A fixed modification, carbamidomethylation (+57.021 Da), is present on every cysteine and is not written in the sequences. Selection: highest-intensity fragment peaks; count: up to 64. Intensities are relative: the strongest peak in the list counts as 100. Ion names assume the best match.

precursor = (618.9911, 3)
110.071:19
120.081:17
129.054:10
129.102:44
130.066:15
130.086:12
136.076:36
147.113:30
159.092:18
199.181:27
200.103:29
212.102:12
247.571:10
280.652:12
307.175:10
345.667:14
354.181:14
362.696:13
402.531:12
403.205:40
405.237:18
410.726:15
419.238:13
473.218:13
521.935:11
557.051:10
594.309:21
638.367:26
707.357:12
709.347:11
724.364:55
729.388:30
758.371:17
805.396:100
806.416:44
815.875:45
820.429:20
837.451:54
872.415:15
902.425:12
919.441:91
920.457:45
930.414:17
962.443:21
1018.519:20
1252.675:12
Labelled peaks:
147.113 → y1
594.309 → y4
805.396 → y6
403.205 → y6^2
919.441 → y7
1018.519 → y8
200.103 → b2
724.364 → b7
362.696 → b7^2
837.451 → b8
419.238 → b8^2
129.102 → y1-18
130.086 → y1-17
902.425 → y7-17
707.357 → b7-17
354.181 → b7-17^2
820.429 → b8-17
410.726 → b8-17^2
212.102 → int PN
473.218 → int PNNF
120.081 → imm. F
159.092 → imm. W
Peptide candidates:
1) AQKPNGQLVNPNNFWK | 90%
Mods: none | Formula: C84H127N25O23 | Calculated mass: 1853.9537 Da | Precursor error: -1.2 ppm | Matched intensity: 57% | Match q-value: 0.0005 | Protein match: UDP-GlcNAc:betaGal beta-1,3-N-acetylglucosaminyltransferase 7 (B3GNT7, Q8NFL0) | Position in protein: 48-63 | Organism: Homo sapiens | Precursor neutral mass: 1853.951 Da

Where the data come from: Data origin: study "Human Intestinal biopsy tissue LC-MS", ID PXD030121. Derived from Homo sapiens. Proteomic analysis of colon biopsy tissue from ulcerative colitis patients, comparing responders and non-responders to infliximab, and severe versus mild disease without infliximab history. The aim is to identify candidate drug targets and predictors of non-response to infliximab. Sample conditions: material: colon biopsy tissue; clinical group: severe ulcerative colitis; treatment: none (no infliximab history). Proteolysis was carried out with trypsin. Instrument: Orbitrap Exploris 480, HCD.